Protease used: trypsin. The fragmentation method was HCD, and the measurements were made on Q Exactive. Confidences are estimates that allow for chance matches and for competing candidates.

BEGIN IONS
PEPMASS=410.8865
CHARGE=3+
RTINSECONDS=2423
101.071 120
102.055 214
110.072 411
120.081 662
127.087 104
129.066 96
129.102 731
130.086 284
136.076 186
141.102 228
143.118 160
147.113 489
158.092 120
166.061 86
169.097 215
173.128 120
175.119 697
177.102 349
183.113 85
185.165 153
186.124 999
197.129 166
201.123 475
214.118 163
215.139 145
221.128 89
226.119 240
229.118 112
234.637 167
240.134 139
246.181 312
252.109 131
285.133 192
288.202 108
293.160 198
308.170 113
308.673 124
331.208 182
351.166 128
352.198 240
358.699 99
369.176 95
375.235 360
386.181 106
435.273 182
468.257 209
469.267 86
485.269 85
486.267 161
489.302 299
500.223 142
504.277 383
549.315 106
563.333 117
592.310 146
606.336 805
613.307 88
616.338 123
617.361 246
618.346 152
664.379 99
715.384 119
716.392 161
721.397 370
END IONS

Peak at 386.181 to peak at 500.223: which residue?
The gap amounts to 114.042; the matching residue is asparagine (N) at residue mass 114.043.

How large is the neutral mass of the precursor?
Result 1229.638 Da; calc: (m/z − 1.00728) × 3.

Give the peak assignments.
* 147.113 = y1 +K
* 246.181 = y2 +V
* 173.128 = y3++ +V
* 489.302 = y5 +GS
* 618.346 = y6 +E
* 386.181 = b3 +TFH
* 500.223 = b4 +N
* 613.307 = b5 +L
* 129.102 = y1-H2O
* 130.086 = y1-NH3
* 221.128 = a2
* 102.055 = imm. E
* 110.072 = imm. H
* 120.081 = imm. F

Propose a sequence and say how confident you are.
  TFHNLEGSVVK, probability 0.99